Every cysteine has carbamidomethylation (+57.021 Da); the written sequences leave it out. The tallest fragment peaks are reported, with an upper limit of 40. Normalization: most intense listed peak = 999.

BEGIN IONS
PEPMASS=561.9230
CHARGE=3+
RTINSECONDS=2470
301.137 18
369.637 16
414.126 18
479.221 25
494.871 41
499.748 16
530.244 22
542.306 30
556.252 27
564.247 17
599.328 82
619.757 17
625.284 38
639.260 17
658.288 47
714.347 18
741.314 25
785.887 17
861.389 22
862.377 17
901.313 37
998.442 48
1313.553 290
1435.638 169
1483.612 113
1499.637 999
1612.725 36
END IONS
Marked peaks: {"542.306": "y5", "599.328": "y6 +G", "714.347": "y7 +D", "861.389": "y8 +M[Oxidation]", "998.442": "y9 +H", "564.247": "y10^2 +E", "1313.553": "y12 +GE", "1499.637": "y13 +W", "1612.725": "y14 +I", "619.757": "y11-H2O^2", "1435.638": "y13-CH4SO", "741.314": "y13-H2O^2", "556.252": "parent-NH3^3"}
Candidate: AIWGEEHM[Oxidation]DGPAQAR
Posterior probability: 99%
Alternatives: none in contention
Chemical formula: C71H106N22O24S | Theoretical neutral mass: 1682.7471 Da | Precursor error: +0.0 ppm | From protein: Terminase small subunit (A0A6M4B776) | Location: 48-62 | Observed mass: 1682.747 Da

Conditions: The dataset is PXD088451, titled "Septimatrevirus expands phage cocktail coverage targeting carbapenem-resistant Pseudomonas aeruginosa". Proteolysis was carried out with trypsin. The peptides were measured on timsTOF HT.